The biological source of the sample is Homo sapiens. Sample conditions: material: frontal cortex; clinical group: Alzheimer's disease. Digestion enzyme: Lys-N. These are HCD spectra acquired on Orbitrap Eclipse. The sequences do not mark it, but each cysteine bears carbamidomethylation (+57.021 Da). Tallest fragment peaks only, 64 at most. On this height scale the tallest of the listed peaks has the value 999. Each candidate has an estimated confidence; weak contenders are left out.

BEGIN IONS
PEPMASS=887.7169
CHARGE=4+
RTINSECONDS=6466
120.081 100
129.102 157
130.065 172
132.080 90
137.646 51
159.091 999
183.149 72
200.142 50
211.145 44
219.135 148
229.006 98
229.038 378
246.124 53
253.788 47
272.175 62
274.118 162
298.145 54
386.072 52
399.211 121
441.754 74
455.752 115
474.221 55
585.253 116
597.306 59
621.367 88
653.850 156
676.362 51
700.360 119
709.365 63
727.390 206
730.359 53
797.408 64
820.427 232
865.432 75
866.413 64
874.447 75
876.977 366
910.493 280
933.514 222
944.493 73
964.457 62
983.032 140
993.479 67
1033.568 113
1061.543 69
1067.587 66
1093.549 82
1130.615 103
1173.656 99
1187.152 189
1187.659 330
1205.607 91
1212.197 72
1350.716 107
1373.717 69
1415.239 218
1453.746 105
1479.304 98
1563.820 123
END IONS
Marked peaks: 159.091 [imm(W)] | 876.977 [b16++] | 1187.659 [b22++ isotope] | 910.493 [b9] | 820.427 [b15++] | 933.514 [b17++] | 1415.239 [b26++] | 727.390 [b14++] | 1187.152 [b22++] | 274.118 [internal-SW] | 653.850 [b13++] | 219.135 [y2] | 983.032 [b18++] | 1563.820 [b29-NH3++] | 399.211 [b8++] | 700.360 [b7] | 585.253 [internal-PTEEQ] | 455.752 [b9++] | 1033.568 [b19++] | 1350.716 [b25++] | 1453.746 [b14] | 1130.615 [b21++] | 120.081 [imm(F)] | 183.149 [internal-PL-CO] | 797.408 [b8] | 597.306 [b12++] | 246.124 [internal-SW-CO] | 730.359 [internal-PEGLFW] | 200.142 [b2] | 211.145 [internal-PL]
Possible peptides:
* KAKGGEEPLPEGLFWLLVTGHIPTEEQVSWLS (99%)
PTMs: none | Formula: C165H251N39O48 | Precursor neutral mass: 3546.838 Da | Order not shown by the fragments: K1-A2, K3-E7, P10-G12, G20-H21, P23-E25, Q27-W30, L31-S32